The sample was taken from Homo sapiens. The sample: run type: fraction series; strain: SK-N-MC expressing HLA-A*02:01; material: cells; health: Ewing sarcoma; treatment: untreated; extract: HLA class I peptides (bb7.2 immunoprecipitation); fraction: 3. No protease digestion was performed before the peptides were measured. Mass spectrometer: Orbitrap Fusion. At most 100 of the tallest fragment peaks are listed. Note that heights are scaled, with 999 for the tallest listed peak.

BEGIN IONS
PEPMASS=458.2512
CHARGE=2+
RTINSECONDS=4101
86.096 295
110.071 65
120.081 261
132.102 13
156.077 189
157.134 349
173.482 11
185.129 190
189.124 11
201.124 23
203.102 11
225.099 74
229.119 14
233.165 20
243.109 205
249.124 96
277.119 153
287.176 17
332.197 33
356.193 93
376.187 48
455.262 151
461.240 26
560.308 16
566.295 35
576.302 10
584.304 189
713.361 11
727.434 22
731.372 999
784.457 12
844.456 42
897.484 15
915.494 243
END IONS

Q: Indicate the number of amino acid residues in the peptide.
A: Residues: 8.

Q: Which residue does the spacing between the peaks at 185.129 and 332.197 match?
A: Gap of 147.068 observed, consistent with residue mass 147.068 for phenylalanine (F).

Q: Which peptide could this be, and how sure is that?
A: {"ALFEVISH": "99%"}

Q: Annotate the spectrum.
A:
- immonium L/I, 86.096
- immonium H, 110.071
- immonium F, 120.081
- y(1), 156.077
- a(2), 157.134
- b(2), 185.129
- internal-IS, 201.124
- y(2)-H2O, 225.099
- internal-EV, 229.119
- y(2), 243.109
- internal-FE-CO, 249.124
- internal-FE, 277.119
- b(3), 332.197
- y(3), 356.193
- internal-FEV, 376.187
- y(4), 455.262
- b(4), 461.240
- b(5), 560.308
- y(5)-H2O, 566.295
- y(5), 584.304
- y(6)-H2O, 713.361
- y(6), 731.372
- y(7), 844.456
- prec, 915.494